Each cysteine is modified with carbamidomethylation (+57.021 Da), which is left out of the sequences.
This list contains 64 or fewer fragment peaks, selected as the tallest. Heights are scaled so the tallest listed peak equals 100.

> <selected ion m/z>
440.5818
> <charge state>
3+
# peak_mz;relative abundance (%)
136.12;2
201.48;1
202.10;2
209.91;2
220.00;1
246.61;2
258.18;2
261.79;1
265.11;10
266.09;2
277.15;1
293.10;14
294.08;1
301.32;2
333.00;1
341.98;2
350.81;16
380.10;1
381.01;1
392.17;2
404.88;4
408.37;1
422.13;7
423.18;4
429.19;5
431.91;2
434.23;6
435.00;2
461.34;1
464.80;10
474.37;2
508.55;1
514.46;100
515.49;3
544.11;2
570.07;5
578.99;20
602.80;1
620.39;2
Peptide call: YEVLDLLGNRK
P(correct): 0.99
Calculated mass: 1318.7245 Da | Precursor mass error: -0.7 ppm | Cleavages seen: 3 of 10 | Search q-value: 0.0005 | Precursor neutral mass: 1318.724 Da | Order taken from the database: Y1-E2, L4-D5, L6-K11
Labelled peaks: [(265.11, "a2"), (293.10, "b2"), (350.81, "y6^2+"), (392.17, "b3"), (464.80, "y8^2+"), (514.46, "y9^2+"), (570.07, "y10-H2O^2+")]

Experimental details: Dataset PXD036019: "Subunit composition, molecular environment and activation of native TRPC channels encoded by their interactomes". Species listed for the study: Mus musculus and Rattus norvegicus. Sample details: material: brain plasma membrane-enriched fraction; genotype: wild type; extract: solubilised in ComplexioLyte CL-47. Digested with trypsin. Expect fragment mass errors of up to 0.5 m/z.